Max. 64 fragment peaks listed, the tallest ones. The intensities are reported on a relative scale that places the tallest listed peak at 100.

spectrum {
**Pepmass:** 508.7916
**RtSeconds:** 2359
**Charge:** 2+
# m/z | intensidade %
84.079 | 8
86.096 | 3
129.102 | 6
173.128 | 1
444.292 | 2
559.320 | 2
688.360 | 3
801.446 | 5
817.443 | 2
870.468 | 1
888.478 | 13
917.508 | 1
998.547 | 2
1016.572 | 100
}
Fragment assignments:
y4	444.29
y5	559.32
y6	688.36
y7	801.45
y8	888.48
y8-H2O	870.47
prec	1016.57
imm. L/I	86.10
Peptide candidates:
1. KSLEDVVRA (0.99)
Chemical formula: C43H77N13O15; Matched intensity: 86%; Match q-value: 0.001; Stretches of unproven order: V6-A9

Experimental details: The biological material was derived from Homo sapiens. Sample conditions: run type: fraction series; strain: SK-N-MC expressing HLA-A*02:01; material: cells; health: Ewing sarcoma; treatment: untreated; extract: HLA class I peptides (bb7.2 immunoprecipitation); fraction: 5. Sample preparation did not include digestion with a protease. Spectrometer: Orbitrap Fusion.